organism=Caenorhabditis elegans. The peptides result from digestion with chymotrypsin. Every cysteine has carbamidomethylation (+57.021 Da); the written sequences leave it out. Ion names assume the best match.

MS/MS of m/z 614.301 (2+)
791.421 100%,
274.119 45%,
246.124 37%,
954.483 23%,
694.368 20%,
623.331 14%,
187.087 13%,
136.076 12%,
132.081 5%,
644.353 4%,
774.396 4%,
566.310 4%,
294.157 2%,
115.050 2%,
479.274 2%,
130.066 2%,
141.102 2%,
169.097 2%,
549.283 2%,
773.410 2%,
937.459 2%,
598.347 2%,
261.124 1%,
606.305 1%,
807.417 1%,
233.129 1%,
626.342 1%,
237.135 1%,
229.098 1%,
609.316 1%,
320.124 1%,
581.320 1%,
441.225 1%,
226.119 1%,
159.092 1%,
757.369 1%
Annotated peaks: [(566.310, "y4"), (623.331, "y5 +G"), (694.368, "y6 +A"), (791.421, "y7 +P"), (954.483, "y8 +Y"), (274.119, "b2 +SW"), (549.283, "y4-17"), (606.305, "y5-17"), (774.396, "y7-17"), (937.459, "y8-17"), (246.124, "a2"), (141.102, "internal-PA-28"), (169.097, "internal-PA"), (226.119, "internal-PAG"), (233.129, "internal-YP-28"), (261.124, "internal-YP"), (479.274, "internal-PAGPR"), (626.342, "internal-PAGPRF"), (136.076, "imm Y"), (159.092, "imm W")]
Call: SWYPAGPRFF
Estimated probability: 99%
Mods: none
Molecular formula: C62H78N14O13
Calculated monoisotopic mass: 1226.5873 Da
Explained intensity: 87%
Bond coverage: 5 of 9
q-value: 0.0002
Observed mass: 1226.587 Da
Residues whose order the peaks leave open: S1-W2, P7-F10